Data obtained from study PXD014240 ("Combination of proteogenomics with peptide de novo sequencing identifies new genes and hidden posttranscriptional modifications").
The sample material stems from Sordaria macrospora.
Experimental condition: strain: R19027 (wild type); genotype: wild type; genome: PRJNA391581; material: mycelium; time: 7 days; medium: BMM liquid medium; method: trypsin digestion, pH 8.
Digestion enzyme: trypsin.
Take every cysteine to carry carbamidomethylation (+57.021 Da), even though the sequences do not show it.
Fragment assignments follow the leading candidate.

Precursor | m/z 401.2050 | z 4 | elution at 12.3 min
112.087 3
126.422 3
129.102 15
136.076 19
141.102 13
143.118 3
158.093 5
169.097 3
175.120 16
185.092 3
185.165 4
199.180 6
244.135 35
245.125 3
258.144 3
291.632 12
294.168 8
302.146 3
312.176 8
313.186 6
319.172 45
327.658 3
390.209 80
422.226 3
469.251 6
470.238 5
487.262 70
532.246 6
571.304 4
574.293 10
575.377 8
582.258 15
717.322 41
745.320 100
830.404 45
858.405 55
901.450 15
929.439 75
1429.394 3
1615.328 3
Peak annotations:
m/z 745.320: b(5)
m/z 390.209: y(4)
m/z 929.439: b(7)
m/z 487.262: y(5)
m/z 858.405: b(6)
m/z 319.172: y(3)
m/z 830.404: a(6)
m/z 717.322: a(5)
m/z 244.135: y(5)^2
m/z 136.076: imm Y
m/z 175.120: y(1)
m/z 901.450: a(7)
m/z 582.258: b(4)
m/z 141.102: int PA-28
m/z 291.632: b(4)^2
m/z 574.293: y(6)
m/z 294.168: b(2)
m/z 469.251: y(5)-18
m/z 470.238: y(5)-17
m/z 158.093: y(1)-17
m/z 422.226: b(3)
m/z 169.097: int PA
m/z 185.092: int SP
m/z 245.125: y(2)-17
m/z 258.144: int AVS
m/z 302.146: y(3)-17
m/z 112.087: imm R-17
Rank 1: RHQCYIAVSPAGSR [0.99]
Formula: C67H108N24O20S | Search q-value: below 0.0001 | Protein match: PLC-like phosphodiesterase (SMACR_01498, A0A8S8ZHM2) | Location: 159-172 | Measured neutral mass: 1600.791 Da | Stretches of unproven order: R1-H2, G12-S13